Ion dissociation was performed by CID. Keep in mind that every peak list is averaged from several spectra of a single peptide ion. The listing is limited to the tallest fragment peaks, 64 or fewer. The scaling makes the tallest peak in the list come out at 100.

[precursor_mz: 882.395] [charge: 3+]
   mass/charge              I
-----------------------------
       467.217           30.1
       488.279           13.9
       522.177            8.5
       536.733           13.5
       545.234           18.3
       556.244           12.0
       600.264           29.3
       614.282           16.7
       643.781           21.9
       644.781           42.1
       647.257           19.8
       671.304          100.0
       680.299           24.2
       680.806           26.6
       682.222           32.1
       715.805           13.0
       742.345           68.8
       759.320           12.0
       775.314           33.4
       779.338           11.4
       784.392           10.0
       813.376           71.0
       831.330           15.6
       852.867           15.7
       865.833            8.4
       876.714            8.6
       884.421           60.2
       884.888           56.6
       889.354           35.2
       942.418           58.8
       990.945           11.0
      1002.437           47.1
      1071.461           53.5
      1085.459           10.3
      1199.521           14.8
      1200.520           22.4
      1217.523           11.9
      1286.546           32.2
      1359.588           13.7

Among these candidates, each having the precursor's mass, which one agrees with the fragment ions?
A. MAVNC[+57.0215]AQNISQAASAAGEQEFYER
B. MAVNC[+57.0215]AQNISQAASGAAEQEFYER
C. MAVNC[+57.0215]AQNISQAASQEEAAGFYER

C. Ion matches (b and y): 12 for A, 13 for B and 17 for C.

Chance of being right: 99%
Peaks accounted for:
y3	467.217
y4	614.282
y5	671.304
y6	742.345
y7	813.376
y8	942.418
y9	1071.461
y10	1199.521
y10²⁺	600.264
y11	1286.546
y11²⁺	643.781
b6	647.257
b7	775.314
b8	889.354
b9	1002.437
b11	1217.523
b13	1359.588
y18-H2O²⁺	990.945
precursor-NH3³⁺	876.714